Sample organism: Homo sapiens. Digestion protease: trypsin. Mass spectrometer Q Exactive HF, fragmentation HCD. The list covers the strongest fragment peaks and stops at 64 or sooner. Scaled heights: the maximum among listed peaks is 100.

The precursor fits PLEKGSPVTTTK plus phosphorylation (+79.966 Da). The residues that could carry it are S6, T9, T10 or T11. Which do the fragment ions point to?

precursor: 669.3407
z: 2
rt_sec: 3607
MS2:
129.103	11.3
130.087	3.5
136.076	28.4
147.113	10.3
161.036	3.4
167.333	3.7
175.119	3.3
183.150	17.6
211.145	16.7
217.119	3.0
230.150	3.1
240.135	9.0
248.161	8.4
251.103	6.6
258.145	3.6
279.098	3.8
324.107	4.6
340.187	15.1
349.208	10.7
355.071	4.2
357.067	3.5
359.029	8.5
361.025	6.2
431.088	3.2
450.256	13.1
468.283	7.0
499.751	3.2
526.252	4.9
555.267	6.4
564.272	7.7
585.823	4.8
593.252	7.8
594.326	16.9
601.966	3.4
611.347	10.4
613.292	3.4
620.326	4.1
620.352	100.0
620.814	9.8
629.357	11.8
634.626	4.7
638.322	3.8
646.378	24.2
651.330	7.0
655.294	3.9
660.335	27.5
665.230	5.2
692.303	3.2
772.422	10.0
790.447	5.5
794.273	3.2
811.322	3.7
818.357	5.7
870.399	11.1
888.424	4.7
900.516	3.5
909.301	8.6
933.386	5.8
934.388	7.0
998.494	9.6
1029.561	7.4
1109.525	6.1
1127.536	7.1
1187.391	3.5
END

Checked against y4 at 450.256, y6 at 646.378 and b8 at 888.424: S6 fits, no fit for T9. The ions y3 at 349.208, y4 at 450.256 and y6 at 646.378 fit S6 and not T10. The ion evidence from y3 at 349.208, y4 at 450.256 and y6 at 646.378 matches a modified S6 and not a modification on T11. Result: site S6, PLEKGS[Phospho]PVTTTK.

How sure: firm, 99%
Interpreted peaks: 147.11 y1 | 248.16 y2 | 349.21 y3 | 450.26 y4 | 646.38 y6 | 870.40 y8 | 998.49 y9 | 499.75 y9++ | 1127.54 y10 | 564.27 y10++ | 620.81 y11++ | 211.15 b2 | 340.19 b3 | 468.28 b4 | 692.30 b6 | 888.42 b8 | 129.10 y1-H2O | 130.09 y1-NH3 | 230.15 y2-H2O | 629.36 y6-NH3 | 772.42 y8-H3PO4 | 900.52 y9-H3PO4 | 1029.56 y10-H3PO4 | 1109.53 y10-H2O | 555.27 y10-H2O++ | 594.33 b6-H3PO4 | 790.45 b8-H3PO4 | 183.15 a2 | 620.35 parent-H3PO4++ | 660.34 parent-H2O++ | 240.14 int EK-H2O | 258.15 int EK